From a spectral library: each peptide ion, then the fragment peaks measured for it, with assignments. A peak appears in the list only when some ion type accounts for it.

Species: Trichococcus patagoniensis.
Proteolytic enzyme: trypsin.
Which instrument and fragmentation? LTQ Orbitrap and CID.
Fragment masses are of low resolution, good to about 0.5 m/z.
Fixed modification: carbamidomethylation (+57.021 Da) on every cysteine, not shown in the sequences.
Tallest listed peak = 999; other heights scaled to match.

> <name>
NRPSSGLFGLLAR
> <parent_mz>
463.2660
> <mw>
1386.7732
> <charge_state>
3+
# Ion m/z,Rel. Int.,annotation
246.05,427,y2
338.79,295,y6^2
356.37,232,b7^2
359.27,235,y3
421.64,101,b8-NH3^2 or b8-H2O^2
430.10,999,b8^2
449.85,174,b9-H2O^2
506.43,199,b10-H2O^2
515.15,846,b10^2
529.17,572,y5
571.82,692,b11^2
599.27,92,b6
607.29,94,b12^2
676.32,161,y6
712.26,566,b7
859.48,34,b8
//
Certainty: high, 99%

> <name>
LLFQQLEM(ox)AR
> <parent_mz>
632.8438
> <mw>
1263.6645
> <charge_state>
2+
# Ion m/z,Rel. Int.,annotation
393.18,231,y3
446.35,123,y7^2
502.29,356,b4
519.68,999,y8^2
521.96,494,y4
576.32,239,y9^2
623.72,574,precursor-H2O^2
743.25,300,b6
746.22,192,y6-NH3
763.32,949,y6
891.12,871,y7
1038.58,555,y8
1090.31,290,b9
//
Certainty: high, 99%